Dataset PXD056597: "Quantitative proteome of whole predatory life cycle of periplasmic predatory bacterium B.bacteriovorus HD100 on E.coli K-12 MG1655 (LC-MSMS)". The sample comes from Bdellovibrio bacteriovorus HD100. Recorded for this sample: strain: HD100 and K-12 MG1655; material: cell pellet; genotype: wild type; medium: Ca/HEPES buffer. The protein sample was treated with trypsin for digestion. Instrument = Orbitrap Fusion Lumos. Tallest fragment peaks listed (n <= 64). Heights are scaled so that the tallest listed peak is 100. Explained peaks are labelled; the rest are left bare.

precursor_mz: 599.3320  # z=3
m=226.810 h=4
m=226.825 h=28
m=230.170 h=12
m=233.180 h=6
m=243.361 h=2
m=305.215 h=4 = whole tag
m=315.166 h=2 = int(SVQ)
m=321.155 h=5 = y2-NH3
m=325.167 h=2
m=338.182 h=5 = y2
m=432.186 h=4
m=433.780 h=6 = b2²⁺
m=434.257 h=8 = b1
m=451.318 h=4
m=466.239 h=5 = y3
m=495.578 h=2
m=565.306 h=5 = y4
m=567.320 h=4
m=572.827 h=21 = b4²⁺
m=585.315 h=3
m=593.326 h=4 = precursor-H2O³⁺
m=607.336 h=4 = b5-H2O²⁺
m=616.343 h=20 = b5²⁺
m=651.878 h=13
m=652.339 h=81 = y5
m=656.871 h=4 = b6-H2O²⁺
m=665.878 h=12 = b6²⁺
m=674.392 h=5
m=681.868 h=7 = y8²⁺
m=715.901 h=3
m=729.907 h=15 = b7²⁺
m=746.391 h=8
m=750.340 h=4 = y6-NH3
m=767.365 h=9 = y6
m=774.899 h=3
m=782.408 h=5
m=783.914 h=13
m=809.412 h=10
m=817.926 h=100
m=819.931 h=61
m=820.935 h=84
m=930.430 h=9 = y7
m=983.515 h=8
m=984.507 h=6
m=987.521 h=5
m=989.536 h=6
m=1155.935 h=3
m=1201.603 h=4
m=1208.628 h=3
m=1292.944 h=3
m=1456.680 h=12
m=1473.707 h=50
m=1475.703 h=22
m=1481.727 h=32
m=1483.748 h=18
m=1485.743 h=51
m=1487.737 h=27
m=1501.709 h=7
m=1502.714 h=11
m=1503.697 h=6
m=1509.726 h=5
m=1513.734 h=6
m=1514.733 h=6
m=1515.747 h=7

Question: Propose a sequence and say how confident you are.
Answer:
* [TMTpro]-EK[TMTpro]YDSVQYR	99%

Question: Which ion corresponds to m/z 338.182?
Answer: You are looking at y2 at m/z 338.182, which corresponds to the last 2 residues (YR), charge 1+.

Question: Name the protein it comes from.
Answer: FHA domain-containing protein (Bd0473, Q6MQJ3), residues 268 to 276.

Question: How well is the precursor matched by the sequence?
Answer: That is an error of -1.1 ppm, since the calculated m/z is 599.3327.

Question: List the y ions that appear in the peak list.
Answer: y2, y3, y4, y5, y6, y7 and y8.